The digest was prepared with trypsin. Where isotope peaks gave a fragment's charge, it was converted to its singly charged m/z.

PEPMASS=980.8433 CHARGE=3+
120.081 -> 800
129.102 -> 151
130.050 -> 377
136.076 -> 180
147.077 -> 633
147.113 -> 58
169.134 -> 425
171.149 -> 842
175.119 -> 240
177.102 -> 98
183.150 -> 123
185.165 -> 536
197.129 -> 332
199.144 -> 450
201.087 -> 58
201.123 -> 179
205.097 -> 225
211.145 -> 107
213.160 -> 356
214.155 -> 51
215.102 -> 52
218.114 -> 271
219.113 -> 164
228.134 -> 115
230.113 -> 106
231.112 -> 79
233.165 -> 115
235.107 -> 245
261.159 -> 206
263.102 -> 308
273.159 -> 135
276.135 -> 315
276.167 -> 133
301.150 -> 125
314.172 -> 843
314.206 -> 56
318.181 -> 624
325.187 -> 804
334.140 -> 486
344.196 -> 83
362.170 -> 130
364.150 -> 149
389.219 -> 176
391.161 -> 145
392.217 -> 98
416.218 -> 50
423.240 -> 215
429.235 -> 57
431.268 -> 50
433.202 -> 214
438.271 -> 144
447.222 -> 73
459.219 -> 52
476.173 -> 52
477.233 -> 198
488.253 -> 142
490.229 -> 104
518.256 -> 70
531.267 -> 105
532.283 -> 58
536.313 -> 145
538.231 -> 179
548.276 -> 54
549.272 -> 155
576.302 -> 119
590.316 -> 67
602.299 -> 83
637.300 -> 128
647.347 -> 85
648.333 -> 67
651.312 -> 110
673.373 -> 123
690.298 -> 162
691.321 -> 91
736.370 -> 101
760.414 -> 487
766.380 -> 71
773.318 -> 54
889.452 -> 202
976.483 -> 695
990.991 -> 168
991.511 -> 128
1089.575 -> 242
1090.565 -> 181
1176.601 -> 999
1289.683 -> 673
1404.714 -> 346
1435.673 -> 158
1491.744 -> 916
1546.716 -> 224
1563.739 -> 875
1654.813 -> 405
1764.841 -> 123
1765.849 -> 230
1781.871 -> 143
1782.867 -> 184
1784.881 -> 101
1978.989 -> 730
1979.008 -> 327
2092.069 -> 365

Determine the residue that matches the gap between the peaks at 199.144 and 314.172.
The gap amounts to 115.028; the matching residue is aspartate (D) at residue mass 115.027.

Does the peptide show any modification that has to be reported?
None to report.

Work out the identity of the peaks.
175.119	y1
276.167	y2
423.240	y3
536.313	y4
673.373	y5
760.414	y6
889.452	y7
976.483	y8
1089.575	y9
1176.601	y10
1289.683	y11
1404.714	y12
1491.744	y13
1654.813	y14
1782.867	y15
1978.989	y17
2092.069	y18
199.144	b2
314.172	b3
532.283	b5
736.370	b7
1764.841	y15-H2O
1765.849	y15-NH3
171.149	a2
169.134	internal PV-CO
177.102	internal GF-CO
183.150	internal LP-CO
197.129	internal PV
201.123	internal LS
205.097	internal GF
211.145	internal LP
215.102	internal VD
219.113	internal FA
228.134	internal VQ
233.165	internal FL-CO
235.107	internal DF-CO
261.159	internal FL
263.102	internal DF
276.135	internal FAG
314.206	internal LSL
318.181	internal GFL
325.187	internal PVQ
334.140	internal DFA
362.170	internal VDF
389.219	internal AGFL
391.161	internal DFAG
429.235	internal DLSL
431.268	internal GFLL
438.271	internal LPVQ
488.253	internal PVQY
120.081	imm(F)
136.076	imm(Y)

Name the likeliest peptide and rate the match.
VVDFAGFLLPVQYSDLSLSESHLFTR
Est. probability: 0.99

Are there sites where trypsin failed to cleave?
There are none.

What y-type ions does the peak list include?
y1, y2, y3, y4, y5, y6, y7, y8, y9, y10, y11, y12, y13, y14, y15, y17 and y18.

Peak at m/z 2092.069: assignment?
Ion: y18. m/z: 2092.069. Corresponds to the last 18 residues (LPVQYSDLSLSESHLFTR), charge 1+.